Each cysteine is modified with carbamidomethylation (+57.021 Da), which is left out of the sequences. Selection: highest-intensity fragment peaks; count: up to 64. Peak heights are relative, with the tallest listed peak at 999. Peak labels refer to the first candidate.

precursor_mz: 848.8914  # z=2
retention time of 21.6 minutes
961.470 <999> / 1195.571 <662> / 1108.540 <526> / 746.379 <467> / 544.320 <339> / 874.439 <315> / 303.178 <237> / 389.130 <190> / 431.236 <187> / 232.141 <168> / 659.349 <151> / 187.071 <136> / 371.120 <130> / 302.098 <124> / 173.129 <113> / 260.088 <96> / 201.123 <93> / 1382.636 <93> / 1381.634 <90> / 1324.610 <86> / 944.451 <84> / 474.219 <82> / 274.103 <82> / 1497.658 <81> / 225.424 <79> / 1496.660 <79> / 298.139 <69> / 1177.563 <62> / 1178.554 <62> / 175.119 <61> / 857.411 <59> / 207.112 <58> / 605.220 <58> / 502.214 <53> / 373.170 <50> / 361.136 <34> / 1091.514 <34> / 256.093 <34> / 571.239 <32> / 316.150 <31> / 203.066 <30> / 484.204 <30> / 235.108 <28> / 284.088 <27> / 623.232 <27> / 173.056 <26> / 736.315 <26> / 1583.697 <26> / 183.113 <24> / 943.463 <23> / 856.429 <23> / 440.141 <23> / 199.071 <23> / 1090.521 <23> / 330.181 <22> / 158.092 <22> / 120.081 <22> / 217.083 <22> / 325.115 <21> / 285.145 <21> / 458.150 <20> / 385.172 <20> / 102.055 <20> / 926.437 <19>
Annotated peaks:
175.119,y1
232.141,y2
303.178,y3
431.236,y4
544.320,y5
659.349,y6
746.379,y7
874.439,y8
961.470,y9
1108.540,y10
1195.571,y11
1324.610,y12
1381.634,y13
1496.660,y14
1583.697,y15
201.123,b2
316.150,b3
373.170,b4
502.214,b5
736.315,b7
158.092,y1-NH3
856.429,y8-H2O
857.411,y8-NH3
943.463,y9-H2O
944.451,y9-NH3
1090.521,y10-H2O
1091.514,y10-NH3
1177.563,y11-H2O
1178.554,y11-NH3
183.113,b2-H2O
298.139,b3-H2O
484.204,b5-H2O
571.239,b6-H2O
173.129,a2
474.219,a5
173.056,internal DG
187.071,internal GE
199.071,internal ES-H2O
203.066,internal SD
207.112,internal SF-CO
217.083,internal ES
235.108,internal SF
256.093,internal GES-H2O
260.088,internal SDG
274.103,internal GES
284.088,internal DGE-H2O
302.098,internal DGE
389.130,internal SDGE
102.055,imm(E)
120.081,imm(F)
1382.636,y13 isotope
1497.658,y14 isotope
ID: LSDGESFSQSDLQAGR - 0.99
Molecular formula: C69H109N21O29; Theoretical neutral mass: 1695.7700 Da; Error: -1.0 ppm; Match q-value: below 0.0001; Source protein: Chondroitin sulfate proteoglycan 4 (Cspg4, Q8VHY0); Residues: 846-861; Order not shown by the fragments: none

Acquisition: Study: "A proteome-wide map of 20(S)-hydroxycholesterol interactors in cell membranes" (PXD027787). The material is from Mus musculus. The protease here was trypsin. Fragmentation = HCD.